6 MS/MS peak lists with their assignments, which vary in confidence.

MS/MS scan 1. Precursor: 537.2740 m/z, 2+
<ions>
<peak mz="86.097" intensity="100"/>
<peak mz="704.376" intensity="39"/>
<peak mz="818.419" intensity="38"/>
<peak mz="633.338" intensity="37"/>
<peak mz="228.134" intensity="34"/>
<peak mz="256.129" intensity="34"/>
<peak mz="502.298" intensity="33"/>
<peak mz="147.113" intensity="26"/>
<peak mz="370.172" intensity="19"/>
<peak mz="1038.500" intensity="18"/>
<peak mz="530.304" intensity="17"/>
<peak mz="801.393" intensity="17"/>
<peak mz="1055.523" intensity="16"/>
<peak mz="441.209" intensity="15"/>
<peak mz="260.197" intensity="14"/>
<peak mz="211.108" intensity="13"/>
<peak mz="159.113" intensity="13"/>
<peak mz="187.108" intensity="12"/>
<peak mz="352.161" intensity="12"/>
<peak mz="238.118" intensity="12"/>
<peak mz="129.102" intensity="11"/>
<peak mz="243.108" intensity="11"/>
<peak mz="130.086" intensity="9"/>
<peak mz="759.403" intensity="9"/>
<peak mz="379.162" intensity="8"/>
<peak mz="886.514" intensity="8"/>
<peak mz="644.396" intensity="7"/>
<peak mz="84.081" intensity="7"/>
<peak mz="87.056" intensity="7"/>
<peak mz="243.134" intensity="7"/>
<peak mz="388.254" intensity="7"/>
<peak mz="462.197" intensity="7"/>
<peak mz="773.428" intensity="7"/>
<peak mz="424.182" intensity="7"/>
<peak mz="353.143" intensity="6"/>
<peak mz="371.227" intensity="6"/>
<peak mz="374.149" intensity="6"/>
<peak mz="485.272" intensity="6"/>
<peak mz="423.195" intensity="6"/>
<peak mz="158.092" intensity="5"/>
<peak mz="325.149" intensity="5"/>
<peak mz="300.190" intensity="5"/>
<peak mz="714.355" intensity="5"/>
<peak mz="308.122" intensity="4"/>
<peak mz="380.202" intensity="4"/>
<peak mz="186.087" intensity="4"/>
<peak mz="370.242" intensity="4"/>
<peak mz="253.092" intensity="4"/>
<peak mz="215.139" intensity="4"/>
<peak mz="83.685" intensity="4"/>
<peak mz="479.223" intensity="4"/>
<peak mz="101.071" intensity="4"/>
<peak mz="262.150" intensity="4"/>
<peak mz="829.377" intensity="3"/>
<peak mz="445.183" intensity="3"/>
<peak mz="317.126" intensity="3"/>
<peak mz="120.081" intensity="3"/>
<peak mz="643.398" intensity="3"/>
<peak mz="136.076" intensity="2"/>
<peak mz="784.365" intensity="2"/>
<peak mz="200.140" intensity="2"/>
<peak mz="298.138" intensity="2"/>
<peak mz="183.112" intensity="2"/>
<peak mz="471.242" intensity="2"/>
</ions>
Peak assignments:
- y1, 147.11
- y2, 260.20
- y3, 388.25
- y4, 502.30
- y5, 633.34
- y6, 704.38
- y7, 818.42
- b2, 256.13
- b3, 370.17
- b4, 441.21
- y1-H2O, 129.10
- y1-NH3, 130.09
- y3-H2O, 370.24
- y3-NH3, 371.23
- y4-NH3, 485.27
- y7-NH3, 801.39
- b2-H2O, 238.12
- b3-H2O, 352.16
- b3-NH3, 353.14
- b4-H2O, 423.20
- b4-NH3, 424.18
- a2, 228.13
- int. NA-CO, 158.09
- int. NA, 186.09
- int. NQ, 243.11
- int. NAM, 317.13
- int. MNQ, 374.15
- int. AMNQ, 445.18
- imm. K-NH3, 84.08
- imm. L/I, 86.10
- imm. N, 87.06
- imm. Q, 101.07
Leading candidate: (+27.99)-NLNAMNQLK
Certainty: 85%
Close rivals: -
Mass error: -0.1 ppm
Cleavages seen: 7 of 8

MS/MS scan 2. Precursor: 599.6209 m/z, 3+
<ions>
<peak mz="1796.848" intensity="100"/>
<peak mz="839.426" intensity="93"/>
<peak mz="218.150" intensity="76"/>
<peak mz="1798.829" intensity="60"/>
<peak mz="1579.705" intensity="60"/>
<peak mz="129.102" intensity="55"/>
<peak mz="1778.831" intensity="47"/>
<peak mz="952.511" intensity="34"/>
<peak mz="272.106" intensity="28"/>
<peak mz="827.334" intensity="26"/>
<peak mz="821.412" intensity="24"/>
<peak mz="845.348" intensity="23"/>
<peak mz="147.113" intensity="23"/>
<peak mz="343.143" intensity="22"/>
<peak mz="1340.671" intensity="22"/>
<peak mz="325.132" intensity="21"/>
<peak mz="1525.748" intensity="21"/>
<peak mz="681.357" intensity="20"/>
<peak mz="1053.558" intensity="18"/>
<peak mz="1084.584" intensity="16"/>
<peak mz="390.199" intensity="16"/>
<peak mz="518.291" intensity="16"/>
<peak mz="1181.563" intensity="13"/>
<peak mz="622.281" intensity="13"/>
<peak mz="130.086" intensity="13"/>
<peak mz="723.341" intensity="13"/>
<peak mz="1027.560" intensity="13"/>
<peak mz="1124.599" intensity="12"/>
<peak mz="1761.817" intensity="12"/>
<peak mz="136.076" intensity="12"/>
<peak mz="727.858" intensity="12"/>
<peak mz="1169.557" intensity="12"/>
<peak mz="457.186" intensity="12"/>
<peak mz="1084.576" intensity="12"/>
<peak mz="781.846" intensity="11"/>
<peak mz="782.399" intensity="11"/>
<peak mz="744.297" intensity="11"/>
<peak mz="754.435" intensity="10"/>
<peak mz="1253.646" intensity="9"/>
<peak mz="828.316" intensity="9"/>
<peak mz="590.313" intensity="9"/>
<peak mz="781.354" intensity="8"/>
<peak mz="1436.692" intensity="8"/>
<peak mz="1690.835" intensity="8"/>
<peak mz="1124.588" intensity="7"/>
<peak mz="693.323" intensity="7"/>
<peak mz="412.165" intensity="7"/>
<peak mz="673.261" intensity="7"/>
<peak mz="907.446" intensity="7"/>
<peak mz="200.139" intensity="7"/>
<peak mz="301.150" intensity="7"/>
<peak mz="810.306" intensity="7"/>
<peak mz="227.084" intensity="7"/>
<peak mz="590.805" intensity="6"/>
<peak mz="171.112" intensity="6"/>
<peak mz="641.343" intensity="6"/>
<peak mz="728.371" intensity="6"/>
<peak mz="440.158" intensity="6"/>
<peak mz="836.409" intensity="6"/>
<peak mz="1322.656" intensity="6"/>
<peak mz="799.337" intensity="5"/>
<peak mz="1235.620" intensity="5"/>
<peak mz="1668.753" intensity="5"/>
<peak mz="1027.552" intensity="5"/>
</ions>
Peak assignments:
- y1, 147.11
- y2, 218.15
- y4, 390.20
- y5, 518.29
- y6, 681.36
- y7, 782.40
- y8, 839.43
- y9, 952.51
- y10, 1053.56
- y11, 1124.60
- y12, 1253.65
- y13, 1340.67
- y14 2+, 727.86
- y15, 1525.75
- b2, 272.11
- b3, 343.14
- b4, 457.19
- b6, 673.26
- b7, 744.30
- b8, 845.35
- b15, 1579.71
- y1-H2O, 129.10
- y1-NH3, 130.09
- y2-H2O, 200.14
- y8-H2O, 821.41
- y12-H2O, 1235.62
- y13-H2O, 1322.66
- y14-H2O, 1436.69
- b3-H2O, 325.13
- b4-NH3, 440.16
- b8-H2O, 827.33
- b8-NH3, 828.32
- b15-H2O 2+, 781.35
- b15-NH3 2+, 781.85
- precursor, 1796.85
- int. LG, 171.11
- int. KGD, 301.15
- imm. Y, 136.08
Leading candidate: C(+39.99)KANSEATLGTYKGDAK
Certainty: 75%
Close rivals: -

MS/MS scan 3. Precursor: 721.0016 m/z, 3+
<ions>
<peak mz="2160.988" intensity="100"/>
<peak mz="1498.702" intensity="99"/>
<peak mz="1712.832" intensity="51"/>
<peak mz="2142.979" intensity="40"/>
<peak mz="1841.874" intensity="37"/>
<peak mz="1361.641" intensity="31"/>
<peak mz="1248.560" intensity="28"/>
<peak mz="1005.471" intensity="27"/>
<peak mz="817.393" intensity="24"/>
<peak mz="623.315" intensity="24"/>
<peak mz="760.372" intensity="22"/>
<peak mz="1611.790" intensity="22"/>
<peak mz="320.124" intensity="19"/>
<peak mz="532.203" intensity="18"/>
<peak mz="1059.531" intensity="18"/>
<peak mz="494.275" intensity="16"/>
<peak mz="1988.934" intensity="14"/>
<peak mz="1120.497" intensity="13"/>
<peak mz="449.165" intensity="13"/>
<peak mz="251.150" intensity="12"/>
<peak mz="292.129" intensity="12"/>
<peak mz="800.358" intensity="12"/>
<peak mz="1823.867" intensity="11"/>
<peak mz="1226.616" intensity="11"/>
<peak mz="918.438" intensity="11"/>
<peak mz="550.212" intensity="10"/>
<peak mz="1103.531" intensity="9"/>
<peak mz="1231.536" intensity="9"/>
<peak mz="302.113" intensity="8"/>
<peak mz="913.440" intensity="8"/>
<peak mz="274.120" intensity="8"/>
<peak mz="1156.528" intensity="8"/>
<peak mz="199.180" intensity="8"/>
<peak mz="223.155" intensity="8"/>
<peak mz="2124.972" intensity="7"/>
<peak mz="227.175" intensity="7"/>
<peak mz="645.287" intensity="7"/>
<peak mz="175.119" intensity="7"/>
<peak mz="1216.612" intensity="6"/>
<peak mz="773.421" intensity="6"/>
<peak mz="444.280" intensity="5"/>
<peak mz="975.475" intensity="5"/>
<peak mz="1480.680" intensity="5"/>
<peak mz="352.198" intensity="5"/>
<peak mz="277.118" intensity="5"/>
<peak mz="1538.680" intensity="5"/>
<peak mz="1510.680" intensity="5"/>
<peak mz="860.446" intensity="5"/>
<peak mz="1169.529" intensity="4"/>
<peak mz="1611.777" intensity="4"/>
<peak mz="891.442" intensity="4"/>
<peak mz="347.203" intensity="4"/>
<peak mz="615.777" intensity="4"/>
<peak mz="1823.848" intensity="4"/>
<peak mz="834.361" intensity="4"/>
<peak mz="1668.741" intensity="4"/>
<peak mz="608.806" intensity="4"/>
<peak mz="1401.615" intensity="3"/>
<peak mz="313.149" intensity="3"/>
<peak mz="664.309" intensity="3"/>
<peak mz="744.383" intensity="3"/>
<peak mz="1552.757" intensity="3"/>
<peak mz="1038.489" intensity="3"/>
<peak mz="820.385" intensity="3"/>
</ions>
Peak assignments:
- y1, 175.12
- y3, 347.20
- y4, 494.28
- y5, 623.32
- y6, 760.37
- y7, 817.39
- y8, 918.44
- y9, 1005.47
- y10, 1120.50
- y11, 1248.56
- y12, 1361.64
- y13, 1498.70
- y14, 1611.79
- y15, 1712.83
- y16, 1841.87
- y17, 1988.93
- y18 2+, 1038.49
- b3, 320.12
- b4, 449.17
- b5, 550.21
- b7, 800.36
- b8, 913.44
- b10, 1156.53
- b13, 1401.62
- b14, 1538.68
- b15 2+, 834.36
- y11-NH3, 1231.54
- y11-H2O 2+, 615.78
- y13-H2O, 1480.68
- y16-H2O, 1823.87
- b3-H2O, 302.11
- b5-H2O, 532.20
- b6-H2O, 645.29
- a3, 292.13
- a14, 1510.68
- precursor, 2160.99
- int. IH-CO, 223.16
- int. IH, 251.15
- int. FE, 277.12
- int. TIH, 352.20
Leading candidate: (+27.99)-GSFETIHIQDSTGHEFATR
Certainty: 85%
Close rivals: -
Mass error: -2.0 ppm
Cleavages seen: 17 of 18

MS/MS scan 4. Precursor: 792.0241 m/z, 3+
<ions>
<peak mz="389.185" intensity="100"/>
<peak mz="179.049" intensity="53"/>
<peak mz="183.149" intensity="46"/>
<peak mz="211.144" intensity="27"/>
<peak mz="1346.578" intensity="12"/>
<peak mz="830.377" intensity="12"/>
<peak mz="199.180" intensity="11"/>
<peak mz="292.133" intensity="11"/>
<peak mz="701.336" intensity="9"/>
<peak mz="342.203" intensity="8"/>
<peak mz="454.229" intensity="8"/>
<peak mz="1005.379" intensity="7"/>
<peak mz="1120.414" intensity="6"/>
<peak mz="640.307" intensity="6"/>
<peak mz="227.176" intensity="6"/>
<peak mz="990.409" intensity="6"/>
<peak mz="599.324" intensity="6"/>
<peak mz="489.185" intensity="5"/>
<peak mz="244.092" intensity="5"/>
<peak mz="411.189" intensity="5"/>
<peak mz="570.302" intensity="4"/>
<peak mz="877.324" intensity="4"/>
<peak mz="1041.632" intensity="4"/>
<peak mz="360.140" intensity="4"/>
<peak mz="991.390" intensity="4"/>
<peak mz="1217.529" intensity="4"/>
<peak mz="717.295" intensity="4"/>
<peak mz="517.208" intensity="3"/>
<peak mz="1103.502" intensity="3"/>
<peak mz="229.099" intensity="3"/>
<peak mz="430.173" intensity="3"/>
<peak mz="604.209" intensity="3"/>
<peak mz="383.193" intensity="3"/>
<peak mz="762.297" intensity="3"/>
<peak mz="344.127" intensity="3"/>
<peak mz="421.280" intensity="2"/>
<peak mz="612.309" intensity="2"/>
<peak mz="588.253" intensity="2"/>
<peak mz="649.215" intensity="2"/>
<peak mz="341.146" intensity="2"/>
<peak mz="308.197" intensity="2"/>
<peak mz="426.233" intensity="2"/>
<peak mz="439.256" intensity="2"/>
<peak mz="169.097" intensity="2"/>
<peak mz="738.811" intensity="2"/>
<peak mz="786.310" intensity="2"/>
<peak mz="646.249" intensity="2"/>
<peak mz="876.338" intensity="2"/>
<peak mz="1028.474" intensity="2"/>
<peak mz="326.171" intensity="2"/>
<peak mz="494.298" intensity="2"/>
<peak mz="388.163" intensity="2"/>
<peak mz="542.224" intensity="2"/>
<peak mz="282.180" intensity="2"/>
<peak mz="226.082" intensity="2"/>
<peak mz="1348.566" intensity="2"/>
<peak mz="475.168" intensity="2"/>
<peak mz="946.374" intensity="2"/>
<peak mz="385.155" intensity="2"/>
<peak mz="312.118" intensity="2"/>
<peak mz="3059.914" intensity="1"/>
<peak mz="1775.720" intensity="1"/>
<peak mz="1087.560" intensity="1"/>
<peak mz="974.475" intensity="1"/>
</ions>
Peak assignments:
- y1, 179.05
- y2, 292.13
- y3, 389.19
- y5, 599.32
- b2, 227.18
- b3, 342.20
- b4, 439.26
- b5, 570.30
- b6, 701.34
- b7, 830.38
- b8, 990.41
- b9, 1103.50
- b10, 1217.53
- b11, 1346.58
- a2, 199.18
- int. AP, 169.10
- int. PI-CO, 183.15
- int. PI, 211.14
- int. NE-H2O, 226.08
- int. PM, 229.10
- int. NE, 244.09
- int. API, 282.18
- int. PIP, 308.20
- int. IDP, 326.17
- int. N(+0.98)GAP, 341.15
- int. DPM, 344.13
- int. PMM, 360.14
- int. C(+57.02)LN, 388.16
- int. PIPI, 421.28
- int. NEW, 430.17
- int. DPMM, 475.17
- int. PMME, 489.19
- int. EC(+57.02)LN, 517.21
- int. PMMEC(+57.02), 649.22
- int. PMMEC(+57.02)L, 762.30
Leading candidate: IIDPMMEC(+57.02)LNEWN(+0.98)GAPIPIC(+57.02)
Certainty: 95%
Close rivals: -
Mass error: -0.4 ppm
Cleavages seen: 14 of 19

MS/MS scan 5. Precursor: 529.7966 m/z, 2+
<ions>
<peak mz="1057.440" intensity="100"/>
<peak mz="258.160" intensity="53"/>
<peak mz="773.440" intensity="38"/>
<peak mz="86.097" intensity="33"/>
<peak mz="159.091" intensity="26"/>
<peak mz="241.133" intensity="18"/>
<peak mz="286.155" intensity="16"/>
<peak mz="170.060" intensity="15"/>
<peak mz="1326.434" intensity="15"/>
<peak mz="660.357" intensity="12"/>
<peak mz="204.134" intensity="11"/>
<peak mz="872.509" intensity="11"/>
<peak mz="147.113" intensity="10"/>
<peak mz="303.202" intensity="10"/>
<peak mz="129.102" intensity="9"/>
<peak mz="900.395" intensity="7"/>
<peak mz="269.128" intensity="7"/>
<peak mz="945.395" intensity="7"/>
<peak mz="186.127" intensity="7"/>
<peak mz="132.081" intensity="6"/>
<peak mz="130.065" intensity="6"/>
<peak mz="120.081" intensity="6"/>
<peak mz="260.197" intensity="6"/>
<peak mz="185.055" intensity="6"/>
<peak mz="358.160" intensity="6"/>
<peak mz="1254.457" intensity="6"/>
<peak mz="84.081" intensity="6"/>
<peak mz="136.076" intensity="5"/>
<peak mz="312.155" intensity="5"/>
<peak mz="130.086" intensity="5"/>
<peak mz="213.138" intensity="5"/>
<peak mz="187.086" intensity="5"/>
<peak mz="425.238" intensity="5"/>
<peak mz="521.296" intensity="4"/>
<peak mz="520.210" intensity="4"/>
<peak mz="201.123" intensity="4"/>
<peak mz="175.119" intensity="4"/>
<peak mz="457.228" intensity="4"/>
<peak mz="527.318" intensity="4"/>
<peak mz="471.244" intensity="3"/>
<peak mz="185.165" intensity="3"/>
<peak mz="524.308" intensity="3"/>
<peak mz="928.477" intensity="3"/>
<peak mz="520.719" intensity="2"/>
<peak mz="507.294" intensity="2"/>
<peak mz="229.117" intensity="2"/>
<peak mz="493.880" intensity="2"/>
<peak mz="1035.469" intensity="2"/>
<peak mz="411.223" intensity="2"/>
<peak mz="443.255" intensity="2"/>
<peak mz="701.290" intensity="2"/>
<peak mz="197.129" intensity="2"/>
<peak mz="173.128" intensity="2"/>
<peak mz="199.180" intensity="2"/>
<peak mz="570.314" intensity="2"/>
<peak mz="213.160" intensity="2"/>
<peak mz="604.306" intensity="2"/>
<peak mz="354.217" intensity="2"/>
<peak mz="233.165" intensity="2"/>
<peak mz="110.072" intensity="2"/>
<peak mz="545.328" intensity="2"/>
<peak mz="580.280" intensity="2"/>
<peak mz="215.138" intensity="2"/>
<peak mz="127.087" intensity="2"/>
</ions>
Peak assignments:
- y1, 147.11
- y2, 204.13
- y3, 303.20
- y5, 545.33
- y6, 660.36
- y7, 773.44
- y8, 872.51
- b2, 286.16
- y1-H2O, 129.10
- y1-NH3, 130.09
- y5-H2O, 527.32
- a2, 258.16
- int. VI-CO, 185.17
- int. ID-CO, 201.12
- int. VI, 213.16
- int. ID, 229.12
- int. IDT(+27.99), 358.16
- int. VIDT(+27.99), 457.23
- int. IDT(+27.99)I, 471.24
- imm. K-NH3, 84.08
- imm. L/I, 86.10
- imm. W, 159.09
Leading candidate: WVIDT(+27.99)IVGK
Certainty: 90%
Close rivals: -
Mass error: -2.0 ppm
Cleavages seen: 7 of 8

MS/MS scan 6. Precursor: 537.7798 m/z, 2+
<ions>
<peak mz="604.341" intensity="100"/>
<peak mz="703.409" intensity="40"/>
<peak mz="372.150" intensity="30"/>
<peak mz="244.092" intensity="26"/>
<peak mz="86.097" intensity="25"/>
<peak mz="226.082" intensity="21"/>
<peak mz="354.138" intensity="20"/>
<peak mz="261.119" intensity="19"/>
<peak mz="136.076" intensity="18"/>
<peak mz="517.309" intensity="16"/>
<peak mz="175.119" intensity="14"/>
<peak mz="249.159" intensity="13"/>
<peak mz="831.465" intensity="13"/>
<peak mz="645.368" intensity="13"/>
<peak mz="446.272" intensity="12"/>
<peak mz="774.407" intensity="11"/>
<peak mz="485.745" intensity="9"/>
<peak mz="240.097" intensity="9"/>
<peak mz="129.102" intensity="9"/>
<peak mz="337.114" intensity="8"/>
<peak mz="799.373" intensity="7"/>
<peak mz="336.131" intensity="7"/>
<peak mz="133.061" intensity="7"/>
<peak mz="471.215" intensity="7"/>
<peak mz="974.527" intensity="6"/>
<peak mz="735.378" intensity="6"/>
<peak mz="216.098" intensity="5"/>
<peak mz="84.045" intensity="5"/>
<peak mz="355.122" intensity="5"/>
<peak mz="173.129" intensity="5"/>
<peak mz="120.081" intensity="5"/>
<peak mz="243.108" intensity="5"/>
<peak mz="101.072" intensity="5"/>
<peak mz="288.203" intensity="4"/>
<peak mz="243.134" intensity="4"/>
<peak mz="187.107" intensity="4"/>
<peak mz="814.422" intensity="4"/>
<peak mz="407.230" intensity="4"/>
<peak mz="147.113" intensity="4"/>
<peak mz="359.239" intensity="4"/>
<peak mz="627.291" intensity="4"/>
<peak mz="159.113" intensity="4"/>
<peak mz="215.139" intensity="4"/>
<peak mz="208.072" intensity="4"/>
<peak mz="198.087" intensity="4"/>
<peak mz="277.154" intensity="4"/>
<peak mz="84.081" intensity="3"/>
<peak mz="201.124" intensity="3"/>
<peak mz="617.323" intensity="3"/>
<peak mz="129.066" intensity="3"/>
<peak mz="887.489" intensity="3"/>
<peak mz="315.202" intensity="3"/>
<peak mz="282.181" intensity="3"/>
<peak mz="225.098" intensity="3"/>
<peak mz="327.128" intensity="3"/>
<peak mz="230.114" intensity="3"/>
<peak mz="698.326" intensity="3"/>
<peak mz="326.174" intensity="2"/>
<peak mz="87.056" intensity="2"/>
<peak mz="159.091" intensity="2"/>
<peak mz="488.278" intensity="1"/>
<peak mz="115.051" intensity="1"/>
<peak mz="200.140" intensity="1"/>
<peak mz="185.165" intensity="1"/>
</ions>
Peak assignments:
- y1, 175.12
- y2, 288.20
- y3, 359.24
- y4, 446.27
- y5, 517.31
- y6, 604.34
- y7, 703.41
- y8, 831.47
- b2, 244.09
- b3, 372.15
- b4, 471.22
- y8-H2O 2+, 407.23
- b2-H2O, 226.08
- b3-H2O, 354.14
- b3-NH3, 355.12
- a2, 216.10
- int. VS-CO, 159.11
- int. VS, 187.11
- int. ASA, 230.11
- imm. Q-NH3, 84.05
- imm. L/I, 86.10
- imm. Q, 101.07
Leading candidate: N(+0.98)QQVSASALR
Certainty: 80%
Close rivals: NQ(+0.98)QVSASALR (15%)

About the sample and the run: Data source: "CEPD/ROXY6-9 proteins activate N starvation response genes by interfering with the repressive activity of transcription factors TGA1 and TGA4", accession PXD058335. Sample source (organism): Arabidopsis thaliana. Peptides were produced with trypsin as the protease. Instrument | Q Exactive HF. The peak lists were processed by MaxQuant, which moves fragments of known charge to their 1+ m/z.